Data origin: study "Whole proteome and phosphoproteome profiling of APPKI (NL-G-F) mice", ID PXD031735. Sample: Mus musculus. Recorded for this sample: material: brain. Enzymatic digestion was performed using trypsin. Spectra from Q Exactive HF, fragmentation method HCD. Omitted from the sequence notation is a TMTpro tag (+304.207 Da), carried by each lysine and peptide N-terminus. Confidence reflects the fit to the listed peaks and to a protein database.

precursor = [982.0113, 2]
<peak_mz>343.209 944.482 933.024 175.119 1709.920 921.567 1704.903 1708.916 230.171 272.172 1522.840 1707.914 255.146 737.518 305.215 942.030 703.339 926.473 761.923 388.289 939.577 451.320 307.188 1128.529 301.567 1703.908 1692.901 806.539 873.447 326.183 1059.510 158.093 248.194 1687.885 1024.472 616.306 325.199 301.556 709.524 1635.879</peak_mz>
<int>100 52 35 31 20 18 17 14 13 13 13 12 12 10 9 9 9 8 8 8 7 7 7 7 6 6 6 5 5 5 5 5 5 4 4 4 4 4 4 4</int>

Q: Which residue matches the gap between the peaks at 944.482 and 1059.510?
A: The observed gap, 115.028, agrees with the residue mass of aspartate (D), 115.027.

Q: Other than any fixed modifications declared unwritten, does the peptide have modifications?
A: Yes. To report: phosphorylation on S2.

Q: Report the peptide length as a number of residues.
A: Its length is 13 residues.

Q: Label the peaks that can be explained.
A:
175.119  y1+
272.172  y2+
343.209  y3+
616.306  y6+
703.339  y7+
873.447  y9+
944.482  y10+
1059.510  y11+
737.518  b1+
158.093  y1-NH3+
255.146  y2-NH3+
325.199  y3-H2O+
326.183  y3-NH3+
926.473  y10-H2O+
1128.529  y12-H3PO4+
806.539  b2-H3PO4+
921.567  b3-H3PO4+
1522.840  b10-H3PO4+
761.923  b10-H3PO4++
709.524  a1+
933.024  precursor-H3PO4++
305.215  cleaved tag

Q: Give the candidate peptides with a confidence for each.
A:
* KS[+79.9663]DAGISSADAPR [0.99]

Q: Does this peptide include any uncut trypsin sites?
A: Missed cleavage count: 1; located after K1.

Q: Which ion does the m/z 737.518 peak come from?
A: That peak, m/z 737.518, is b1+: the first residue (K), charge 1+.

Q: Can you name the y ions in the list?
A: y1, y2, y3, y6, y7, y9, y10 and y11.